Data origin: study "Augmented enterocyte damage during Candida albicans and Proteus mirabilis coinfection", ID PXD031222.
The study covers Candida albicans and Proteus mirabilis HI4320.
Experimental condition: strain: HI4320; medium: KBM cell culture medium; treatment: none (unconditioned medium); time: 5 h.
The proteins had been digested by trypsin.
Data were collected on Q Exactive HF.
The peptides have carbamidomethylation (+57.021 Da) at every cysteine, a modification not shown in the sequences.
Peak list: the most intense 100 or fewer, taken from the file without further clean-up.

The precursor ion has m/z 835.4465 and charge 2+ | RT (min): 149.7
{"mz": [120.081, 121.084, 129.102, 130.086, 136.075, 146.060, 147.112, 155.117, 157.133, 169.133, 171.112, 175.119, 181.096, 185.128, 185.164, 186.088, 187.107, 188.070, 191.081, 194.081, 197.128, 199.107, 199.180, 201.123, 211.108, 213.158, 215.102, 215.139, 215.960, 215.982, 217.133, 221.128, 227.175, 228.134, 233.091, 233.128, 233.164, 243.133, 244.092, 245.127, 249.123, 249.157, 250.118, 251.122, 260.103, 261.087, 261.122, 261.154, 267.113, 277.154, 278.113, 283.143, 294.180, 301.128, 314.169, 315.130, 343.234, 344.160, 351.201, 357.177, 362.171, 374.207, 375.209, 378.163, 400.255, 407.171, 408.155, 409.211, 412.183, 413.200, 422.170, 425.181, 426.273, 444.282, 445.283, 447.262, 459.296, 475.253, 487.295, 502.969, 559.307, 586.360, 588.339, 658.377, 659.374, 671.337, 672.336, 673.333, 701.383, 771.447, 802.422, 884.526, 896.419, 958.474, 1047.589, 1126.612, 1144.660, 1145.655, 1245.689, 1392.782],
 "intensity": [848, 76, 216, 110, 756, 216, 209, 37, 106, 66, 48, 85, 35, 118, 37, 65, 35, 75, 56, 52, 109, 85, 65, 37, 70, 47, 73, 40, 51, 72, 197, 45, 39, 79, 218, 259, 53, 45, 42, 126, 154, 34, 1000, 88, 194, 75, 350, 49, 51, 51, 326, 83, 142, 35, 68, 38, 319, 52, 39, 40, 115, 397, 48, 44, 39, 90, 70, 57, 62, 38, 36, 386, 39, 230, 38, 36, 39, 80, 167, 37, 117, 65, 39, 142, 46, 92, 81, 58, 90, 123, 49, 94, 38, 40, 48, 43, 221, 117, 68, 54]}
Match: NYFTPYIIVDTPVK [confident, 99%]
Chemical formula: C81H120N16O22
Calculated monoisotopic mass: 1668.8763 Da
Mass error: +1.3 ppm
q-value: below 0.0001
Protein match: 2',3'-cyclic-nucleotide 2'-phosphodiesterase/3'-nucleotidase (cpdB, B4F2Y1)
Observed mass: 1668.878 Da
Explained peaks: {"250.118": "a2", "120.081": "immonium F", "136.075": "immonium Y", "374.207": "int. PYI", "425.181": "b3", "261.122": "int. PY", "278.113": "b2", "343.234": "y3", "233.128": "int. PY-CO", "444.282": "y4", "1144.660": "y10", "129.102": "y1-H2O", "147.112": "y1", "260.103": "b2-H2O", "249.123": "int. FT", "658.377": "y6", "1145.655": "y10 M+1", "559.307": "y5", "362.171": "int. TPY", "130.086": "y1-NH3", "197.128": "int. PV", "701.383": "int. PYIIVD", "407.171": "b3-H2O", "251.122": "a2 M+1", "199.107": "int. TP", "475.253": "int. TPYI", "121.084": "immonium F M+1", "261.087": "b2-NH3", "215.102": "int. VD", "408.155": "b3-NH3", "1245.689": "y11", "169.133": "int. PV-CO", "586.360": "int. PYIIV", "199.180": "int. II-CO", "412.183": "int. YFT", "1392.782": "y12", "344.160": "int. TPY-H2O", "277.154": "int. YI", "375.209": "int. PYI M+1", "171.112": "int. TP-CO", "213.158": "int. IV", "659.374": "y6 M+1", "221.128": "int. FT-CO", "426.273": "y4-H2O", "227.175": "int. II", "413.200": "int. VDTP", "445.283": "y4 M+1", "185.164": "int. IV-CO", "181.096": "int. TP-H2O", "187.107": "int. VD-CO", "249.157": "int. YI-CO"}